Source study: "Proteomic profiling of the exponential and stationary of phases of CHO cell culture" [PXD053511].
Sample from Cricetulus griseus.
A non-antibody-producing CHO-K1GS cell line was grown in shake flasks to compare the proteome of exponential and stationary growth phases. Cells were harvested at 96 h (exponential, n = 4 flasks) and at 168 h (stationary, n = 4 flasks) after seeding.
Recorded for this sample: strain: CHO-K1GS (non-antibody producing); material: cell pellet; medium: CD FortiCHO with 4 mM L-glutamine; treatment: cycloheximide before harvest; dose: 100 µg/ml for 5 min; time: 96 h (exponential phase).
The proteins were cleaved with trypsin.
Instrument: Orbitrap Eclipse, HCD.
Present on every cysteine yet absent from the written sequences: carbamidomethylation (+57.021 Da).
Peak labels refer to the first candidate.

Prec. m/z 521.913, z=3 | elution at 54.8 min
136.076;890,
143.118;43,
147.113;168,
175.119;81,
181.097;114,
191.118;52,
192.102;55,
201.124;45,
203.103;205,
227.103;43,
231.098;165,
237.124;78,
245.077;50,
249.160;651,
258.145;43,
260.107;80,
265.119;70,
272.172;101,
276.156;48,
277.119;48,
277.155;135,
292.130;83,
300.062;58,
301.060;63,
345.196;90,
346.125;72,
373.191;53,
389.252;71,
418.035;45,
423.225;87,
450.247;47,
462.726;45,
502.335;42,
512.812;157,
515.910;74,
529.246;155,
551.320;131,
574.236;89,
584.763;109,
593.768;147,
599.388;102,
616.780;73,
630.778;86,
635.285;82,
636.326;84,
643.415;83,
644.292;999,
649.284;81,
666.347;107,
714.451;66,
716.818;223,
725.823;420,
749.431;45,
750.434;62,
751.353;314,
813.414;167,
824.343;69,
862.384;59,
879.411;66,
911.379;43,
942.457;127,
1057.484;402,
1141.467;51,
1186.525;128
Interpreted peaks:
* 147.113 = y1
* 276.156 = y2
* 423.225 = y3
* 551.320 = y4
* 666.347 = y5
* 813.414 = y6
* 942.457 = y7
* 1057.484 = y8
* 529.246 = y8^2+
* 1186.525 = y9
* 593.768 = y9^2+
* 644.292 = y10^2+
* 725.823 = y11^2+
* 277.155 = b2
* 258.145 = y2-H2O
* 462.726 = y7-H2O^2+
* 584.763 = y9-H2O^2+
* 635.285 = y10-H2O^2+
* 716.818 = y11-H2O^2+
* 249.160 = a2
* 515.910 = p-H2O^3+
* 203.103 = internal-TE-CO
* 231.098 = internal-TE
* 237.124 = internal-YT-CO
* 245.077 = internal-ED
* 265.119 = internal-YT
* 277.119 = internal-EF
* 346.125 = internal-TED
* 136.076 = Imm-Y
Sequence: LYTEDEFDKFEK
Estimated confidence: firm
Explained intensity: 69%